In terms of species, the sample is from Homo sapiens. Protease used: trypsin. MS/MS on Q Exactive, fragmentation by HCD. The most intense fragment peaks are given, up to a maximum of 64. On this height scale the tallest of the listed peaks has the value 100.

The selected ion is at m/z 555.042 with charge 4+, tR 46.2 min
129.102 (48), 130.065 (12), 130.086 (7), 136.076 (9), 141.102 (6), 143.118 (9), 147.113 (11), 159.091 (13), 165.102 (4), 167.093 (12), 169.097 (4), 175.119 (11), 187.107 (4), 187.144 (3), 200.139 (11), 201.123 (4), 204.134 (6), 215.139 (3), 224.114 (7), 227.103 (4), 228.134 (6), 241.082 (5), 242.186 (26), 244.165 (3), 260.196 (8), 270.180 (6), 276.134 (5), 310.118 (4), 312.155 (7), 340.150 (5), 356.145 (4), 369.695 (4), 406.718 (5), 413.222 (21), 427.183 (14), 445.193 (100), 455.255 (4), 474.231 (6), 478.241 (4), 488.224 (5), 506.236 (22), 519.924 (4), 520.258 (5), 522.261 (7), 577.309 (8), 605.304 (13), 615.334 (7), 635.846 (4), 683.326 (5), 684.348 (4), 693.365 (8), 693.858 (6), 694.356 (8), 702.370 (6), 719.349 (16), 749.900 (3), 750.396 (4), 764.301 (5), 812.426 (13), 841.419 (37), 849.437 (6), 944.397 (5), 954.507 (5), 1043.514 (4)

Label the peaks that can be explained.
{"y1-H2O": 129.102, "b14-H2O++": 841.419, "y2-H2O": 242.186, "b4": 506.236, "b6": 719.349, "b5": 605.304, "y1": 147.113, "y2": 260.196, "y9-H2O++": 577.309, "y11++": 693.365, "y1-NH3": 130.086, "y8++": 522.261, "y5": 615.334, "b8++": 474.231, "y6": 702.370, "y7": 849.437, "b4-H2O": 488.224, "y8": 1043.514, "y10++": 635.846, "internal PEE": 356.145, "a4": 478.241, "y12++ M+1": 750.396, "y6-H2O": 684.348, "y12++": 749.900}

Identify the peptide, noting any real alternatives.
DRFSVNLDVKH(cam)FSPEELK
ID confidence: 90%

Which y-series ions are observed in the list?
y1, y2, y5, y6, y7, y8, y10, y11 and y12.

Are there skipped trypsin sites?
The missed-cleavage count is 2, with no cut after R2 and K10.

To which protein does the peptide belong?
Alpha-crystallin B chain (CRYAB, P02511), residues 73 to 90.

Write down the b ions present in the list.
b4, b5, b6 and b8.